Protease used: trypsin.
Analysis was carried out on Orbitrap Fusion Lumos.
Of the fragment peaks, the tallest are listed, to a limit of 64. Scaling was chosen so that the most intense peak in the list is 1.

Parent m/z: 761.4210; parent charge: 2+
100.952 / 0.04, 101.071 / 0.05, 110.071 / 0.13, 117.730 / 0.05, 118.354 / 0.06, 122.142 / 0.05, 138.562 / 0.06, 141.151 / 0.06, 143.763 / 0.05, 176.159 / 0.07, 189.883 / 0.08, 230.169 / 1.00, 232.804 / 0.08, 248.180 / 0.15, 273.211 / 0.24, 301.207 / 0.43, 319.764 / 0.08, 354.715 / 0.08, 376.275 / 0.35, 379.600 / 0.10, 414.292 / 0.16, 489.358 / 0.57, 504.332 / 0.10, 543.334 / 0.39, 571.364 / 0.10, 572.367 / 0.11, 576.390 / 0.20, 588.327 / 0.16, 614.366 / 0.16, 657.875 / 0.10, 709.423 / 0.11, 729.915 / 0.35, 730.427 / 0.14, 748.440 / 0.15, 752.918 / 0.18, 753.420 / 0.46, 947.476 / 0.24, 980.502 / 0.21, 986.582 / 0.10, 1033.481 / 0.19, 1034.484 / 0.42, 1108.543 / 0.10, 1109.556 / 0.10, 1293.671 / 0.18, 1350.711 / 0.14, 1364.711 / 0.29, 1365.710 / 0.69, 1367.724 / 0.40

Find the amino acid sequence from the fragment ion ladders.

At charge 2+, a precursor m/z of 761.4210 gives a neutral mass of 1520.827 Da.

y ions in order from the C-terminus, measured from water plus a proton (19.018):
y1 376.275: +357.257 = K(+229.16)
y2 489.358: +113.083 = L/I
y 748.440: +259.082 = a gap (could be C(+57.02) + V, or M + Q, in either order)
y 1108.543: +360.103 = an unresolved gap
From: last y ion; to: whole peptide (MH+); difference: 413.29 = a gap (could be A + L/I, after taking off the terminal +229.16, in either order)

b series | from N-terminus | start H+ (1.007):
b1 301.207: +300.200 = A with the terminal +229.16
b2 414.292: +113.085 = L/I
b3 543.334: +129.042 = E
b4 614.366: +71.032 = A
b 1033.481: +419.115 = an unresolved gap
Subtracting water and the last b ion from MH+: 470.34 = a gap (could be K(+229.16) + L/I, in either order)

Between the cleavages of b 614.366 and y 748.440, by the precursor mass: 160.04 = C(+57.02)

So far the sequence reads [+229.1629]-ALEAC[+57.0215][259.082 Da]LK[+229.1629], with masses in place of the unread parts. Leu and Ile weigh the same, so both are written L.

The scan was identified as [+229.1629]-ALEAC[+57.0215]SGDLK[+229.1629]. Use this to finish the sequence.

259.082 Da is SGD, whose residues add up to 259.080.
Its calculated mass is 1520.827 Da, and the precursor gives 1520.827.

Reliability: very high, 99%
Fragment assignments:
ion	m/z
y1	376.275
y2	489.358
y5	748.440
y8	1108.543
b1	301.207
b2	414.292
b3	543.334
b4	614.366
b8	1033.481
y5-H2O	730.427
a1	273.211
whole tag	230.169
y8 M+1	1109.556